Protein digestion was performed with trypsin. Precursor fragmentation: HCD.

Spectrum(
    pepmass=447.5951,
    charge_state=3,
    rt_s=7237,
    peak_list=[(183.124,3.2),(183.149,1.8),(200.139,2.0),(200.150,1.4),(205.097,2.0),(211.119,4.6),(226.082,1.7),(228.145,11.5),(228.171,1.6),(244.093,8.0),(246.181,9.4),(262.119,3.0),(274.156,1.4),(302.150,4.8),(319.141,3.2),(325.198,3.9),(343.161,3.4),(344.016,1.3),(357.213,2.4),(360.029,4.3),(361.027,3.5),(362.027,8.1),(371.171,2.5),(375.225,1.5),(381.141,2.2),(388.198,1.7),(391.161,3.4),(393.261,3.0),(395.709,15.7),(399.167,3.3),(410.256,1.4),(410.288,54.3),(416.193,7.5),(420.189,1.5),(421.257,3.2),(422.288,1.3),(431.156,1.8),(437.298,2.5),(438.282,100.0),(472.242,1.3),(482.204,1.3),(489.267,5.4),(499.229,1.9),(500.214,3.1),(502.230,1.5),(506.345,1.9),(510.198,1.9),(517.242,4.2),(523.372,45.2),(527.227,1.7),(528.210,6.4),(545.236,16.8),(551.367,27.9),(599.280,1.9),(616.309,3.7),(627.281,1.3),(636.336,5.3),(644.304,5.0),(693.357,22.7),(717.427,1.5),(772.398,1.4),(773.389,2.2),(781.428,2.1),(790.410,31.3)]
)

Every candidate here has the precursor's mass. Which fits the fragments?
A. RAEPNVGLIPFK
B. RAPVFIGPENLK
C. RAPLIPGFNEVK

C.

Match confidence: secure
Peak assignments: 200.15: a2, 205.10: internal GF, 211.12: b2-NH3, 226.08: internal NE-H2O, 228.15: b2, 228.17: y2-H2O, 244.09: internal NE, 246.18: y2, 262.12: internal FN, 302.15: internal PGF, 319.14: internal GFN, 325.20: b3, 343.16: internal NEV, 357.21: y3-H2O, 375.23: y3, 391.16: internal FNE, 395.71: y7^2, 410.29: a4, 416.19: internal PGFN, 421.26: b4-NH3, 438.28: b4, 472.24: y4-NH3, 489.27: y4, 523.37: a5, 545.24: internal PGFNE, 551.37: b5, 636.34: y5, 644.30: internal PGFNEV, 693.36: y6, 772.40: y7-H2O, 773.39: y7-NH3, 790.41: y7